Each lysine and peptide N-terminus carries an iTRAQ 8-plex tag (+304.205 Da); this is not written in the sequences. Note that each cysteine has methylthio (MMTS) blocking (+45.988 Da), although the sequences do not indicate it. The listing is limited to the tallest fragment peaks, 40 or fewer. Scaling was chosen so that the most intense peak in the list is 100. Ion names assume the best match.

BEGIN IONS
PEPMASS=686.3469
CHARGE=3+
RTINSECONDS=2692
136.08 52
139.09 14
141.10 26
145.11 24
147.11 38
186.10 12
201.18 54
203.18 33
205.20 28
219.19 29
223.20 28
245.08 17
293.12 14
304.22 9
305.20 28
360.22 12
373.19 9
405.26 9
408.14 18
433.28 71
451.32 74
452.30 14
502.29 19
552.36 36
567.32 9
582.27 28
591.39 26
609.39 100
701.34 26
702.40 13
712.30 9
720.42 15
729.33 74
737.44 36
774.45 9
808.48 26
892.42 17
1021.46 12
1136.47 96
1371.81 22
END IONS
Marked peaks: 609.39 (y3), 1136.47 (b6), 451.32 (y1), 729.33 (b3), 433.28 (b1), 136.08 (imm. Y), 552.36 (y2), 737.44 (y4), 305.20 (y3++), 582.27 (b2), 591.39 (y3-H2O), 701.34 (a3), 808.48 (y5), 408.14 (internal YED), 892.42 (b4), 245.08 (internal ED), 720.42 (y4-NH3), 1021.46 (b5), 360.22 (y4-H2O++), 712.30 (b3-NH3)
Interpretation: QCFYEDIAQGTK
Posterior probability: 99%
PTMs: only the fixed ones; Molecular formula: C76[13C]14H141N21[15N]2O27S2; Theoretical neutral mass: 2056.0219 Da; Residues the ladder does not order: none

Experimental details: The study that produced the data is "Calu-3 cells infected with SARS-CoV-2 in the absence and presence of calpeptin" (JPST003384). The material is from Homo sapiens. Experimental condition: strain: Calu-3; material: cells. Proteolysis was carried out with trypsin. Data were collected on TripleTOF 5600.